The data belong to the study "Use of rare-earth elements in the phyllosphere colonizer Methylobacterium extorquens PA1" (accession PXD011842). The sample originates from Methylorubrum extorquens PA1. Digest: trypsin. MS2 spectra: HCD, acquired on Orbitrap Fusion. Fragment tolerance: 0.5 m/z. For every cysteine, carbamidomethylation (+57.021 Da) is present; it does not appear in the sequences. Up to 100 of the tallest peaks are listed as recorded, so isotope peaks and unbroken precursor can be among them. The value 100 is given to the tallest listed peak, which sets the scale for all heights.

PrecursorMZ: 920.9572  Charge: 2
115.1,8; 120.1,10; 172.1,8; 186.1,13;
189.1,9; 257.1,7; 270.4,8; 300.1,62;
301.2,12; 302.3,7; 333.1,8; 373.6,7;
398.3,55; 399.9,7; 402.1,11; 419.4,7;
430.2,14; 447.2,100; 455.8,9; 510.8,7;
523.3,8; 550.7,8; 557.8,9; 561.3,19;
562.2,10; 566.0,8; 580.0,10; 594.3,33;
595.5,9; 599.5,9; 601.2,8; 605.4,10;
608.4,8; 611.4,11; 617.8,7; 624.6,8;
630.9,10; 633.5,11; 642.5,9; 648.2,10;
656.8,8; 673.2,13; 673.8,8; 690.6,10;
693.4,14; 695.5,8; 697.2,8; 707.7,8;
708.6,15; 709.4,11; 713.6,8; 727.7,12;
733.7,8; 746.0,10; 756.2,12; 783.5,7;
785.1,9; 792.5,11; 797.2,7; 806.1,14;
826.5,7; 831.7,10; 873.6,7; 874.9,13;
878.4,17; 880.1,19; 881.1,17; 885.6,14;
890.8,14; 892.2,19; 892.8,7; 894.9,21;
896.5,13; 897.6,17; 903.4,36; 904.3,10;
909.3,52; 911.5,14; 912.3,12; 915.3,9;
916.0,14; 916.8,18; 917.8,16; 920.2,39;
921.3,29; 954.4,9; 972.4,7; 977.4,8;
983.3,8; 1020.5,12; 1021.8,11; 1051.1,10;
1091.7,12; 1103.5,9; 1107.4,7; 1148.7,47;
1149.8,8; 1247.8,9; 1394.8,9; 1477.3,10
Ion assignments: [(115.1, "b1"), (120.1, "immonium F"), (172.1, "b2"), (300.1, "b3"), (301.2, "y3"), (398.3, "y4"), (430.2, "b4-NH3"), (447.2, "b4"), (510.8, "y9++"), (561.3, "y5"), (594.3, "b5"), (624.6, "y12++"), (693.4, "b6"), (826.5, "y15-H2O++"), (1020.5, "y9"), (1091.7, "y10"), (1148.7, "y11"), (1149.8, "y11 isotope"), (1247.8, "y12"), (1394.8, "y13")]
Sequences that fit:
#1 (+43.01)-AGQFFVGATLNMYPGPK - 85%
Modified residues: carbamylation on the N-terminus
Elemental formula: C85H125N21O23S
Error: +1.1 ppm
Cleavages seen: 11 of 16